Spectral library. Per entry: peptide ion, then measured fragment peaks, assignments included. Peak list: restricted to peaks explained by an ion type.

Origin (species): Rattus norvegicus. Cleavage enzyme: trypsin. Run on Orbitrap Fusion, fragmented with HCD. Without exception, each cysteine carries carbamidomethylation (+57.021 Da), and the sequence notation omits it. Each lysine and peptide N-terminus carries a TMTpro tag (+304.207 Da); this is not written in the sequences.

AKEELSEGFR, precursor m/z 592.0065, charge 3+
  379.209; I=100 = y3+
  175.119; I=67 = y1+
  708.367; I=45 = y6+
  120.081; I=39 = imm(F)
  305.214; I=31 = whole tag
  533.823; I=29 = b4++
  158.092; I=27 = y1-NH3+
  376.251; I=25 = b1+
  837.411; I=23 = y7+
  595.283; I=14 = y5+
  362.182; I=14 = y3-NH3+
  966.452; I=12 = y8+
  590.366; I=11 = b5++
  508.252; I=10 = y4+
Estimated probability: 0.99